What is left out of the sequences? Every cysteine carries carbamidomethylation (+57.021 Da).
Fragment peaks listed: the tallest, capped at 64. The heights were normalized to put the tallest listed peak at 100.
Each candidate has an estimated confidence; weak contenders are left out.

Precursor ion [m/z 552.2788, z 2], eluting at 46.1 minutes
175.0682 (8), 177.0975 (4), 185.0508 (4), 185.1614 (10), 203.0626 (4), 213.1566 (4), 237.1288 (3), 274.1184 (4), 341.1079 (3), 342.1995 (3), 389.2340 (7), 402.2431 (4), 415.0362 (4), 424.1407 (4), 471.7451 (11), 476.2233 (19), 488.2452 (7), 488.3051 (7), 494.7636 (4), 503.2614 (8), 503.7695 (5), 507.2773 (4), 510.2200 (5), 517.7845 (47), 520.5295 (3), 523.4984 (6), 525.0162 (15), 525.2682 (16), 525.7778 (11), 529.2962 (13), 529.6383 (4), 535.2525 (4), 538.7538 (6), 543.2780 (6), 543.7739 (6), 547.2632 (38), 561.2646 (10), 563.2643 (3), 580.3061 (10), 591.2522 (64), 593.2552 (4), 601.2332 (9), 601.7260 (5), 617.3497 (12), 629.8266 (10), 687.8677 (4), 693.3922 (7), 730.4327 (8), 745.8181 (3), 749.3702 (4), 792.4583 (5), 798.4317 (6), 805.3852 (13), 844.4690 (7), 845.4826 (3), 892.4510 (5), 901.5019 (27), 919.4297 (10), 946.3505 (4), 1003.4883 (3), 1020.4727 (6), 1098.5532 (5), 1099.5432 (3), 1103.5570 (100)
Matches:
#1 DSGNLEVLEK	90%
Modified residues: none
Chemical formula: C46H78N12O19
Calculated monoisotopic mass: 1102.5506 Da
Precursor mass error: -6.9 ppm
Bonds covered: 7 of 9
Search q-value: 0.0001
From protein: DUF1641 domain-containing protein (CPM_1393, A0A1N5VKH8)
Position in protein: 37-46
Ions assigned: y3 389.23, y4 488.31, y5 617.35, y6 730.43, y7 844.47, y8 901.50, y9++ 494.76, b2 203.06, b2-H2O 185.05, a2 175.07, p-H2O++ 543.28, p-NH3++ 543.77

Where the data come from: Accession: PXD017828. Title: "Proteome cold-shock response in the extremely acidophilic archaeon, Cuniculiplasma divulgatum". Source species: Cuniculiplasma divulgatum. The study asks how the acidophilic archaeon Cuniculiplasma divulgatum responds to a short cold shock. Triplicate exponential cultures grown at 37 °C were split; one half was placed at 0 °C for 3 h while the other half stayed at 37 °C, and intracellular proteomes were compared by label-free quantification. Sample conditions: strain: S5 (JCM 30642T); material: cells; medium: modified DSMZ medium 88. Enzyme used for proteolysis: trypsin.